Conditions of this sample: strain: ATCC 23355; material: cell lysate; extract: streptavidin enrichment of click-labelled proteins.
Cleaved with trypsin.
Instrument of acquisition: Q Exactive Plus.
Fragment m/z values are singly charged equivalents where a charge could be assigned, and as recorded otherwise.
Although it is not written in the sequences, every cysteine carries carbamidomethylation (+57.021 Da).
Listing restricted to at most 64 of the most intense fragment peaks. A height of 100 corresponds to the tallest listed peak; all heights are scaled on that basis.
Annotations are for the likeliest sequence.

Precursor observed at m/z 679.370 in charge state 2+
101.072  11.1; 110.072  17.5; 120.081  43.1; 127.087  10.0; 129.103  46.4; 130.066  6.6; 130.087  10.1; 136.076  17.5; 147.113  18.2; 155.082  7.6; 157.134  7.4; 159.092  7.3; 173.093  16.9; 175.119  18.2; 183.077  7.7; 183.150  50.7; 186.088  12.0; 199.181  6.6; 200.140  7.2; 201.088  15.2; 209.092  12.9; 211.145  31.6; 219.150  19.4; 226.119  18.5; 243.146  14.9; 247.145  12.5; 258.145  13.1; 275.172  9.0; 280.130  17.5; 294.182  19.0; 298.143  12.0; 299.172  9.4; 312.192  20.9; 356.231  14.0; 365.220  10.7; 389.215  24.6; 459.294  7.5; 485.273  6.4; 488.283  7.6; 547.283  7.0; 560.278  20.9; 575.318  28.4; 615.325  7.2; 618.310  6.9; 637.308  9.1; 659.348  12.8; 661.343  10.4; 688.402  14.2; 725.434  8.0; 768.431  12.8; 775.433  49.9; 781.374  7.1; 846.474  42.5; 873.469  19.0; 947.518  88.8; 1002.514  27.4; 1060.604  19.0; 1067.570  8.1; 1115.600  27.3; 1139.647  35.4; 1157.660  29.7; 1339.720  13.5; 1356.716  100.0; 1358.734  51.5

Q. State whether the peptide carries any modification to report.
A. No, nothing to report.

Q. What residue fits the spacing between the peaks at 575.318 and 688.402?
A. Gap of 113.084 observed, consistent with residue mass 113.084 for leucine or isoleucine (L/I).

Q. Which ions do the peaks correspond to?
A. 101.072 is imm(Q); 129.103 is y(1)-H2O; 130.087 is y(1)-NH3; 147.113 is y(1); 173.093 is a(2); 183.077 is b(2)-H2O; 201.088 is b(2); 258.145 is y(2)-NH3; 275.172 is y(2); 280.130 is b(3)-H2O; 294.182 is int PLT-H2O; 298.143 is b(3); 312.192 is int PLT; 389.215 is y(3); 488.283 is y(4); 575.318 is y(5); 688.402 is y(6); 775.433 is y(7); 846.474 is y(8); 947.518 is y(9); 1060.604 is y(10); 1139.647 is y(11)-H2O; 1157.660 is y(11)

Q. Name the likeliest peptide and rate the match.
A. EAPLTASLSVNQK
Estimated confidence: 99%
Close rivals: none close